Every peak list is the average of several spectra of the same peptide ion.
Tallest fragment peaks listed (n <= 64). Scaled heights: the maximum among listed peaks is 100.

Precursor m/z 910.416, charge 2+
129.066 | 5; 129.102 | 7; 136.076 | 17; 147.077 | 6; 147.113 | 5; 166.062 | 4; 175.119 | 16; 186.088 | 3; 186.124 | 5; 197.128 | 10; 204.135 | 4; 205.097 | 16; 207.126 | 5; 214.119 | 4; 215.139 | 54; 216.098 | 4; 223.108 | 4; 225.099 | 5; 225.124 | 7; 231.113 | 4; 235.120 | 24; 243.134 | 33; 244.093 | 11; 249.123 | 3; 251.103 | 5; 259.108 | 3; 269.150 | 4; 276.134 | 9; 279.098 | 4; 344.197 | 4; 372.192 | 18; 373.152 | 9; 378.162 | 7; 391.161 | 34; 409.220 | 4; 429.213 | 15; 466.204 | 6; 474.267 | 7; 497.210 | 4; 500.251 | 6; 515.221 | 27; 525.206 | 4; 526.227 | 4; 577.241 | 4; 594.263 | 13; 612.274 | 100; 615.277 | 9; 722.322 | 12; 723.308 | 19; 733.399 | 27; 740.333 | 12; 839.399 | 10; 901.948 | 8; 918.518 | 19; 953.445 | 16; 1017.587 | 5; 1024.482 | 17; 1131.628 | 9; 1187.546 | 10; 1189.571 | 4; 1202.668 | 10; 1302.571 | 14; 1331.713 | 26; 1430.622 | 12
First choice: ELFGADYANVQPHSGSQ (confidence 0.99)
Chemical formula: C79H114N22O28 | Theoretical neutral mass: 1818.8173 Da | Matched intensity: 72% | Cleavages seen: 12 of 16 | Protein match: Serine hydroxymethyltransferase (glyA, P0A825) | Protein positions: 84-100 | Stretches of unproven order: E1-L2, G4-A5, S14-S16
Fragment matches: [(612.274, "y6"), (215.139, "a2"), (391.161, "FGAD internal"), (243.134, "b2"), (515.221, "y5"), (235.120, "PH internal"), (723.308, "y7-NH3"), (372.192, "b3-H2O"), (1024.482, "y10"), (136.076, "immonium Y"), (953.445, "y9"), (205.097, "FG internal"), (429.213, "b4-H2O"), (1302.571, "y12"), (740.333, "y7"), (722.322, "y7-H2O"), (1430.622, "y14"), (244.093, "GAD internal"), (1187.546, "y11"), (839.399, "y8"), (615.277, "b6-H2O"), (276.134, "FGA internal"), (225.124, "b2-H2O"), (378.162, "y4"), (466.204, "PHSGS internal"), (500.251, "b5-H2O"), (147.077, "y1"), (225.099, "HS internal"), (186.124, "NV-CO internal"), (207.126, "PH-CO internal"), (251.103, "DY-CO internal"), (129.066, "y1-H2O"), (216.098, "y2-H2O"), (214.119, "NV internal"), (279.098, "DY internal"), (497.210, "y5-H2O"), (186.088, "AN internal")]

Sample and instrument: Sample species: Escherichia coli. Ion dissociation was performed by HCD.